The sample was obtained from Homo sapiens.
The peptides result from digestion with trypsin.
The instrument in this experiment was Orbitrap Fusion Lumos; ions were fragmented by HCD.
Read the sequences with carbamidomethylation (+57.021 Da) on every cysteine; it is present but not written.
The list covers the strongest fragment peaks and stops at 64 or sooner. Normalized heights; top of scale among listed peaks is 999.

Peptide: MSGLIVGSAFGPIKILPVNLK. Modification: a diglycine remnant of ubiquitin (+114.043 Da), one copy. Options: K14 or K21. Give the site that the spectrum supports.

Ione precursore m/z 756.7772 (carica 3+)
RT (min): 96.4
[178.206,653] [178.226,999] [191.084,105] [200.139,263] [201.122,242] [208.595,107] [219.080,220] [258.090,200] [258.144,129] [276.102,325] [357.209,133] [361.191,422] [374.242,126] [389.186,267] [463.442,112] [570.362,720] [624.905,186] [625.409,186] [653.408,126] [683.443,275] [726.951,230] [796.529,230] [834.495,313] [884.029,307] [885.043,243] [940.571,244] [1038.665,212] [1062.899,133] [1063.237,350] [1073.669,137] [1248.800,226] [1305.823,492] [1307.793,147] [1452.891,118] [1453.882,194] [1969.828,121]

MSGLIVGSAFGPIK(+114.04)ILPVNLK, modified at K14. Judged by y5 at 570.362, y6 at 683.443 and y7 at 796.529, the fit is to K14 and not to K21.

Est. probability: 0.99
Peak labels:
a2 191.084
b2 219.080
b3-H2O 258.090
internal SGL 258.144
b3 276.102
y3-NH3 357.209
a4 361.191
y3 374.242
b4 389.186
y5 570.362
y10²⁺ 624.905
y10²⁺ 13C 625.409
y6 683.443
y12²⁺ 726.951
y7 796.529
y15²⁺ 834.495
y16²⁺ 884.029
y17²⁺ 940.571
y8 1038.665
y10 1248.800
y11 1305.823
y12 1452.891
y12 13C 1453.882